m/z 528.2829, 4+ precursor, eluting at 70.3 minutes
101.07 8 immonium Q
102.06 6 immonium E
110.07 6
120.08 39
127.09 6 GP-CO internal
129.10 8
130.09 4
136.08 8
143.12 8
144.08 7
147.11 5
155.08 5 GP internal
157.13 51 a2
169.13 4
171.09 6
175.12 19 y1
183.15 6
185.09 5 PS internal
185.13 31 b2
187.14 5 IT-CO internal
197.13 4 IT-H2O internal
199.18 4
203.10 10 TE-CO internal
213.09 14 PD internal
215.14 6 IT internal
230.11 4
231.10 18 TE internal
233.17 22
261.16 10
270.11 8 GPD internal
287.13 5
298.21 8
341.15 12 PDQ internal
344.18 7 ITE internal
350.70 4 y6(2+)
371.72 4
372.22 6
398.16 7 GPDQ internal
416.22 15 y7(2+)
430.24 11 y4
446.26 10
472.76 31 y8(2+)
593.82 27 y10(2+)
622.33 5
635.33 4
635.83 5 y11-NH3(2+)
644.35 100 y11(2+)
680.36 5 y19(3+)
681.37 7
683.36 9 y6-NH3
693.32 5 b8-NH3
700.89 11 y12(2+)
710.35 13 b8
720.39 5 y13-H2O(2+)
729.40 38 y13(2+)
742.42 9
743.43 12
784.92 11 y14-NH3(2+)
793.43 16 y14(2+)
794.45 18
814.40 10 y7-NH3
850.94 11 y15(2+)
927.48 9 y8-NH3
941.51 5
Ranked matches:
* ALAGPDQGITEILMNRPSAR - very high
Mods: none | Error: +1.1 ppm | Protein: Enoyl-CoA hydratase domain-containing protein 2, mitochondrial (ECHDC2, Q86YB7) | Residues: 34-53 | Taxon: Homo sapiens | Observed mass: 2109.102 Da | Order not shown by the fragments: A3-P5, E11-I12, N15-R16, P17-A19

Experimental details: Organism of origin: Homo sapiens. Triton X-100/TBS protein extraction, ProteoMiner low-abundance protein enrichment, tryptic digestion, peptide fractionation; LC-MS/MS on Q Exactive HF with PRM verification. The sample: material: liver tissue; method: LC-MS/MS, Q Exactive HF. Digestion of the proteins employed trypsin. The technique used to fragment the peptides was HCD.